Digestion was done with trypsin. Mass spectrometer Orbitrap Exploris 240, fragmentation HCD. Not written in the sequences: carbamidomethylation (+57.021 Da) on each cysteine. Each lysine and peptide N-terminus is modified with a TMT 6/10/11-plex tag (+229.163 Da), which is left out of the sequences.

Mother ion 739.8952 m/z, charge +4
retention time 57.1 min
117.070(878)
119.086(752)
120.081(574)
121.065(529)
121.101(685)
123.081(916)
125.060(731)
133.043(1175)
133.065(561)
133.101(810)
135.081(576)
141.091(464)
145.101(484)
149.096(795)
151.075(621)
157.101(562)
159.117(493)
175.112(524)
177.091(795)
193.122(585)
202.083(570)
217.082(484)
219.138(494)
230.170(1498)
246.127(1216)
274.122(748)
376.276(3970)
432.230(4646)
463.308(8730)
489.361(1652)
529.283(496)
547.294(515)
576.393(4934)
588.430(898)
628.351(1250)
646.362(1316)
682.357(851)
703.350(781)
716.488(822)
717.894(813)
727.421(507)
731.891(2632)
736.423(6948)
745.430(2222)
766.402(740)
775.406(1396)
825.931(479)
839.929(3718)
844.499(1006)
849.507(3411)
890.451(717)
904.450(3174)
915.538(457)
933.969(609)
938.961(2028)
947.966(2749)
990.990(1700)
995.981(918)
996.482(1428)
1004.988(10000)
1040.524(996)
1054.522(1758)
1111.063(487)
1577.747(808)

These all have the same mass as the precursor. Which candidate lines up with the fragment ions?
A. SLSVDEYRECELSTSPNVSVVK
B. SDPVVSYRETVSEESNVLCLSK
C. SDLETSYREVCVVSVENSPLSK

Choice B (SDPVVSYRETVSEESNVLCLSK).

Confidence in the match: confident
Peak assignments: 133.043 -> imm. C(cam) | 202.083 -> int. SN | 217.082 -> int. SE | 230.170 -> intact tag | 246.127 -> int. LC-28 | 274.122 -> int. LC | 376.276 -> y(1) | 432.230 -> b(2) | 463.308 -> y(2) | 529.283 -> b(3) | 576.393 -> y(3) | 628.351 -> b(4) | 682.357 -> b(10)^2 | 727.421 -> b(5) | 731.891 -> b(11)^2 | 736.423 -> y(4) | 766.402 -> b(12)-18^2 | 775.406 -> b(12)^2 | 839.929 -> b(13)^2 | 849.507 -> y(5) | 904.450 -> b(14)^2 | 938.961 -> b(15)-18^2 | 947.966 -> b(15)^2 | 995.981 -> b(16)-18^2 | 996.482 -> b(16)-17^2 | 1004.988 -> b(16)^2 | 1054.522 -> b(17)^2 | 1111.063 -> b(18)^2